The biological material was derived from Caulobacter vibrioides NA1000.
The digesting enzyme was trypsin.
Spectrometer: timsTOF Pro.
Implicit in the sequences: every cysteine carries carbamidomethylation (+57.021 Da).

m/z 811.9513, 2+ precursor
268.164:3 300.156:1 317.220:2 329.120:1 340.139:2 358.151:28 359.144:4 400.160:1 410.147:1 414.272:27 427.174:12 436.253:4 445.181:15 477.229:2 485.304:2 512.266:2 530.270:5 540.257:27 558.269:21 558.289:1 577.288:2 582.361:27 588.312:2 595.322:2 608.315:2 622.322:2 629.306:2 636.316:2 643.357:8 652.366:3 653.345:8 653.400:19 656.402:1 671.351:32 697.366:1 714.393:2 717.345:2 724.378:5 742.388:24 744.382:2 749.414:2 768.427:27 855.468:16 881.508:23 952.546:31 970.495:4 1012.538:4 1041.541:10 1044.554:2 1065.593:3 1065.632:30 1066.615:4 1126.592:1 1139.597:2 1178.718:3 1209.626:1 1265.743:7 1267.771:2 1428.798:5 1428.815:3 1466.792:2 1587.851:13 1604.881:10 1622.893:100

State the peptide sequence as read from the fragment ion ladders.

The neutral mass calculated from the precursor m/z 811.9513 and charge 2+ is 1621.888 Da.

Series: y; read from: C-terminus; start: water plus a proton (19.018):
y(n) 317.220: +298.202 = a gap (residues unknown)
y(n) 414.272: +97.052 = P
y(n) 485.304: +71.032 = A
y(n) 582.361: +97.057 = P
y(n) 653.400: +71.039 = A
y(n) 768.427: +115.027 = D
y(n) 881.508: +113.081 = L/I
y(n) 952.546: +71.038 = A
y(n) 1065.632: +113.086 = L/I
y(n) 1178.718: +113.086 = L/I
y(n) 1265.743: +87.025 = S
y(n) 1428.815: +163.072 = Y
Delta (MH+ - last y): 194.08 = a gap, perhaps G + H

b ladder from the N-terminus, baseline proton = 1.007:
b(n) 358.151: +357.144 = a gap (residues unknown)
b(n) 445.181: +87.030 = S
b(n) 558.269: +113.088 = L/I
b(n) 671.351: +113.082 = L/I
b(n) 742.388: +71.037 = A
b(n) 855.468: +113.080 = L/I
b(n) 970.495: +115.027 = D
b(n) 1041.541: +71.046 = A
b(n) 1209.626: +168.085 = a gap, perhaps A + P

These steps get as far as <194.08>YSLLALDAPAP<298.202>, leaving the gaps open. Leu and Ile weigh the same, so both are written L.

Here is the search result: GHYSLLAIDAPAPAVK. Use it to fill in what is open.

GH accounts for the 194.08 gap (calc. 194.080).
AVK accounts for the 298.202 gap (calc. 298.200).
Peptide mass: 1621.883 Da (calculated).

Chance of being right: 99%
Assignments: y3 (317.220) | y4 (414.272) | y5 (485.304) | y6 (582.361) | y7 (653.400) | y8 (768.427) | y9 (881.508) | y10 (952.546) | y11 (1065.632) | y12 (1178.718) | y13 (1265.743) | y14 (1428.815) | b3 (358.151) | b4 (445.181) | b5 (558.269) | b6 (671.351) | b7 (742.388) | b8 (855.468) | b9 (970.495) | b10 (1041.541) | b12 (1209.626) | b3-H2O (340.139) | b4-H2O (427.174) | b5-H2O (540.257) | b6-H2O (653.345) | b7-H2O (724.378) | b10-H2O++ (512.266) | a5 (530.270) | a6 (643.357) | a7 (714.393) | precursor (1622.893) | int. PAV (268.164) | int. AID (300.156) | int. PAPAV (436.253)